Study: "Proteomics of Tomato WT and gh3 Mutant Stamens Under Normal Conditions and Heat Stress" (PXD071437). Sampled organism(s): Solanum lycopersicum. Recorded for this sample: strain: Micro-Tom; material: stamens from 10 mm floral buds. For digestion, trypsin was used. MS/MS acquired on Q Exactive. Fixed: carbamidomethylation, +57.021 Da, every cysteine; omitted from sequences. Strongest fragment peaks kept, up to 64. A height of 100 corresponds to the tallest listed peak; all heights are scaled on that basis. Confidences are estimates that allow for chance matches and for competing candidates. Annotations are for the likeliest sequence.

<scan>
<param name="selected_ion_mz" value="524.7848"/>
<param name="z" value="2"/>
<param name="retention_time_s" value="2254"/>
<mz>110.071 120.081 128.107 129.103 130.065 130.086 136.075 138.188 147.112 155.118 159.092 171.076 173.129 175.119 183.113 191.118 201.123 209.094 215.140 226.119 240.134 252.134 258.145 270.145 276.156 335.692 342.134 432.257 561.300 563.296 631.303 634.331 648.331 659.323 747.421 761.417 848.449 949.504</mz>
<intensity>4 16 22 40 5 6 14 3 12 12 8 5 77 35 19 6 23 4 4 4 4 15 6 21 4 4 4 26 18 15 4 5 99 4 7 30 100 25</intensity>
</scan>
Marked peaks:
- a2, 173.13
- y1, 175.12
- b2-H2O, 183.11
- b2, 201.12
- internal GSI-H2O, 240.13
- internal GSI, 258.15
- b3-H2O, 270.15
- y4, 432.26
- y5, 561.30
- y6-NH3, 631.30
- y6, 648.33
- y7, 761.42
- y8, 848.45
- y9, 949.50
Best match: VTSISEGSIR (0.99)
Mods: none
Mass error: -0.9 ppm
Backbone bonds with an ion: 7 of 9
Taxon: Solanum lycopersicum
Observed mass: 1047.555 Da
Stretches of unproven order: G7-I9